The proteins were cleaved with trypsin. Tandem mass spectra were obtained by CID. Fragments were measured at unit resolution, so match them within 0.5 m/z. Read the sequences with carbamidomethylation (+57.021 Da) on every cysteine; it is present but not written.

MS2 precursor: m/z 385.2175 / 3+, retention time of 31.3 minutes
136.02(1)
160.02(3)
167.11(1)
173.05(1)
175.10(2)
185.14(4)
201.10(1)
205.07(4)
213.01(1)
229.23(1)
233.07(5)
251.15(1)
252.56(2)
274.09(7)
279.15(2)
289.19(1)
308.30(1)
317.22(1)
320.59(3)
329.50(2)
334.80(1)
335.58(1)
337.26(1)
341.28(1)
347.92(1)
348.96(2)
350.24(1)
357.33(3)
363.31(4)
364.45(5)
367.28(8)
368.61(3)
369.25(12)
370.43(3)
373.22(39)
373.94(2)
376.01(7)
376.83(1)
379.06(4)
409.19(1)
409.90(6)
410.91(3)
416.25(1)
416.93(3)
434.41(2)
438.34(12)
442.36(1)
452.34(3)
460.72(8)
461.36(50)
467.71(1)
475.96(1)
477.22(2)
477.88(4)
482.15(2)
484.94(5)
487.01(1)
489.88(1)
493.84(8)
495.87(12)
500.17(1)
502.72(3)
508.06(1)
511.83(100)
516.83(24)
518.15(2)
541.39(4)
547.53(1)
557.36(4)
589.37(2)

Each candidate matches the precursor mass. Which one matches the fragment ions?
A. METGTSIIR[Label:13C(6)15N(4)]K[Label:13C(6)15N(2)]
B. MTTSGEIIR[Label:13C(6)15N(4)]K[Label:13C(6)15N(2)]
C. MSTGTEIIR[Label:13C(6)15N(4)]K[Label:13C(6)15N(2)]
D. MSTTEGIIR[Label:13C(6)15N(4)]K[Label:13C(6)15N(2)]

B - MTTSGEIIR[Label:13C(6)15N(4)]K[Label:13C(6)15N(2)]. Counting the matched b and y ions gives 7 for A, 10 for B, 8 for C and 7 for D.

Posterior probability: 99%
Identified fragments: a(2) = 205.07 | b(2) = 233.07 | y(6)^2 = 367.28 | y(8)^2 = 461.36 | y(9)^2 = 511.83